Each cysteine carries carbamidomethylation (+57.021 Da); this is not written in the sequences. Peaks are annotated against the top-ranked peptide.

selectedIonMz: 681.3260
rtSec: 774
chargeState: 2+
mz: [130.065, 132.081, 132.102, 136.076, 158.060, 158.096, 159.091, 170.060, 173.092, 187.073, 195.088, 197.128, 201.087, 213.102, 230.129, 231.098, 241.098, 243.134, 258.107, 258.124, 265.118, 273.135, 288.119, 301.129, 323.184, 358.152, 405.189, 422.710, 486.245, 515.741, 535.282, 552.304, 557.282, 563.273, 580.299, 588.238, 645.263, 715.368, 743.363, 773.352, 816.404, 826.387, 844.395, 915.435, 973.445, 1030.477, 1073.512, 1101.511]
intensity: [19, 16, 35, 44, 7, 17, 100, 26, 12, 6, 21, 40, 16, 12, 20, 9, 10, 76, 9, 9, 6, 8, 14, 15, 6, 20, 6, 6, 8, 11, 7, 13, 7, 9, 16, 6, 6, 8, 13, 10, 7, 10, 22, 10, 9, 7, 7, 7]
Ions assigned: {"imm(W)": 159.09, "y2-H2O+": 243.13, "imm(Y)": 136.08, "y1+": 132.10, "internal GH": 195.09, "internal GHY": 358.15, "a2+": 230.13, "b5+": 580.30, "internal AE": 201.09, "internal HY": 301.13, "internal TEG": 288.12, "b6+": 743.36, "a5+": 552.30, "internal AE-CO": 173.09, "b9++": 515.74, "b5-NH3+": 563.27, "internal TE": 231.10, "b2+": 258.12, "b8+": 973.45, "internal EGA": 258.11, "a6+": 715.37, "internal KGHY": 486.25, "internal HY-CO": 273.14, "b10+": 1101.51, "a10+": 1073.51, "b9+": 1030.48, "b7++": 422.71, "internal EG": 187.07, "internal YT": 265.12, "internal KGH": 323.18}
Candidate: WAKGHYTEGAEL (confident, 99%)
Modified residues: none
Formula: C62H88N16O19
Theoretical neutral mass: 1360.6412 Da
Precursor error: -2.7 ppm
Matched intensity: 69%
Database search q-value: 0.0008
Neutral mass: 1360.637 Da
Order not shown by the fragments: W1-A2, K3-H5

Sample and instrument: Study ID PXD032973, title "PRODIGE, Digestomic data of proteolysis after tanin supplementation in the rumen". Organism: Medicago x varia. The samples were not digested with a protease.